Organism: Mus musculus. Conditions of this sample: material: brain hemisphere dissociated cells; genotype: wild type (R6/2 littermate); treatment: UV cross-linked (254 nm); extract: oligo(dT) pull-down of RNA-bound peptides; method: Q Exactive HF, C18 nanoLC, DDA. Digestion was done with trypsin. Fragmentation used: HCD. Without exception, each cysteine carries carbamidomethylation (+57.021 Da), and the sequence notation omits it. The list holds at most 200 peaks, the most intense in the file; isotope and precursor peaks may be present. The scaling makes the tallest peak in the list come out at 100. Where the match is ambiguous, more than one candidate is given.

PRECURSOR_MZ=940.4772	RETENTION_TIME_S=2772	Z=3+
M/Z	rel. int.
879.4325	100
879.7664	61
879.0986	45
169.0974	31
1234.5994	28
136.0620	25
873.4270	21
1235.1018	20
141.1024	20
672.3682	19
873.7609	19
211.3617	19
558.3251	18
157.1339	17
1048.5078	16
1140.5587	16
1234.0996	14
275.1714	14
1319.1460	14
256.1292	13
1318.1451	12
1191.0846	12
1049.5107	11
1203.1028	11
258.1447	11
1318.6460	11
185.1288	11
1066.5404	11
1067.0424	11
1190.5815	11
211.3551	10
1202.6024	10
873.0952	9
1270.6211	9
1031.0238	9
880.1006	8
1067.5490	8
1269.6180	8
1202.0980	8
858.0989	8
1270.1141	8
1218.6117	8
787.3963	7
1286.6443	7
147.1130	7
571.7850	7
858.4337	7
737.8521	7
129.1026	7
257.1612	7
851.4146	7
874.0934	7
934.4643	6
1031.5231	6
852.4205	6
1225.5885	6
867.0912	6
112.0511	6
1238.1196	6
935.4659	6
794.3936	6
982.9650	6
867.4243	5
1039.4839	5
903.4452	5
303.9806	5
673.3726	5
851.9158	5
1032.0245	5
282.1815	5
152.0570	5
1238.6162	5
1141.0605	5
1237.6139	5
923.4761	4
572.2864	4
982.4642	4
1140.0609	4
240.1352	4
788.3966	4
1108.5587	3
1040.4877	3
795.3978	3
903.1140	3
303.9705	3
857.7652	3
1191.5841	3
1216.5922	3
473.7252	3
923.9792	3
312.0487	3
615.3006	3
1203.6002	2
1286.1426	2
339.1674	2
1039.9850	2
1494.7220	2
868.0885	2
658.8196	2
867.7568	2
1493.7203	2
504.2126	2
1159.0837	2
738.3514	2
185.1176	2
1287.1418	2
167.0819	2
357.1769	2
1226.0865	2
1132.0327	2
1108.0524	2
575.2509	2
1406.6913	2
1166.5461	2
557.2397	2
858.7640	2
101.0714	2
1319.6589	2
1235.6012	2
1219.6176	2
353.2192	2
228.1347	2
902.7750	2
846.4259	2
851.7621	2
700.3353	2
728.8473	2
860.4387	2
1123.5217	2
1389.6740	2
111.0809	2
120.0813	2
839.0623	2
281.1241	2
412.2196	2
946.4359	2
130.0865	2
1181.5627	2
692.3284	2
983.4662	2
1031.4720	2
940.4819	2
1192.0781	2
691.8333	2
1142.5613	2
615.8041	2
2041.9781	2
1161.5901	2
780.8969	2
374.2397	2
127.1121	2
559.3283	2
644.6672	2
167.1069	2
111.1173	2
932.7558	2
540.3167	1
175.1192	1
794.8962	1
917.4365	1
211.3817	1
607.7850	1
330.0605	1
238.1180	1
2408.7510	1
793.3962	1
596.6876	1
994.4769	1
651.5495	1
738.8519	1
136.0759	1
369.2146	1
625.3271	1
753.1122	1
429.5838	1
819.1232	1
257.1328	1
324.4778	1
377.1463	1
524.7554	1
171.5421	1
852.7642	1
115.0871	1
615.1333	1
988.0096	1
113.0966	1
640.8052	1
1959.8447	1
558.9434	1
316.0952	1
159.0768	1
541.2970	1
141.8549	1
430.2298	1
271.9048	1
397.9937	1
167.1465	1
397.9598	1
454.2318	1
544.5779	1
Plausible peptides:
1. LAPASTM[+15.9949]ASQRPVSSTGINFDNPSVQK | firm
Calculated monoisotopic mass: 2818.3920 Da
Error: +6.3 ppm
Bond coverage: 21 of 26
Organism: Mus musculus
Neutral mass: 2818.410 Da
Order not shown by the fragments: S9-Q10, R11-V13, S15-T16, P23-S24
Labelled peaks: 101.0714 imm(Q), 120.0813 imm(F), 129.1026 y1-H2O, 130.0865 y1-NH3, 147.1130 y1, 157.1339 a2, 185.1288 b2, 238.1180 int. PAS-H2O, 240.1352 int. APA, 256.1292 int. PAS, 257.1328 int. PAS+i, 257.1612 y2-H2O, 258.1447 y2-NH3, 275.1714 y2, 282.1815 b3, 353.2192 b4, 357.1769 int. PAST, 374.2397 y3, 377.1463 int. NFD, 412.2196 int. PSVQ, 504.2126 int. PASTM[+15.9949], 524.7554 y9²⁺, 540.3167 y5-H2O, 541.2970 b6, 558.3251 y5, 559.3283 y5+i, 575.2509 int. PASTM[+15.9949]A, 672.3682 y6, 673.3726 y6+i, 787.3963 y7, 788.3966 y7+i, 879.0986 y25³⁺, 879.4325 y25³⁺+i, 879.7664 y25³⁺+2i, 880.1006 y25³⁺+3i, 902.7750 y26³⁺, 903.1140 y26³⁺+i, 903.4452 y26³⁺+2i, 917.4365 y8-NH3, 923.4761 y17²⁺, 923.9792 y17²⁺+i, 934.4643 y8, 935.4659 y8+i, 1031.0238 y19²⁺, 1031.4720 y9-NH3, 1031.5231 y19²⁺+i, 1032.0245 y19²⁺+2i, 1048.5078 y9, 1049.5107 y9+i, 1066.5404 y20²⁺, 1067.0424 y20²⁺+i, 1067.5490 y20²⁺+2i, 1108.0524 y21-CH4SO²⁺, 1108.5587 y21-CH4SO²⁺+i, 1140.0609 y21²⁺, 1161.5901 y10, 1190.5815 y22²⁺, 1191.0846 y22²⁺+i, 1191.5841 y22²⁺+2i, 1192.0781 y22²⁺+3i, 1202.0980 y23-CH4SO²⁺, 1202.6024 y23-CH4SO²⁺+i, 1203.1028 y23-CH4SO²⁺+2i, 1203.6002 y23-CH4SO²⁺+3i, 1218.6117 y11, 1219.6176 y11+i, 1225.5885 y23-NH3²⁺, 1226.0865 y23-NH3²⁺+i, 1234.0996 y23²⁺, 1234.5994 y23²⁺+i, 1235.1018 y23²⁺+2i, 1235.6012 y23²⁺+3i, 1237.6139 y24-CH4SO²⁺, 1238.1196 y24-CH4SO²⁺+i, 1238.6162 y24-CH4SO²⁺+2i, 1269.6180 y24²⁺, 1270.1141 y24²⁺+i, 1270.6211 y24²⁺+2i, 1286.1426 y25-CH4SO²⁺, 1318.1451 y25²⁺, 1318.6460 y25²⁺+i, 1319.1460 y25²⁺+2i, 1319.6589 y25²⁺+3i, 1389.6740 y13-NH3, 1406.6913 y13, 1493.7203 y14, 1494.7220 y14+i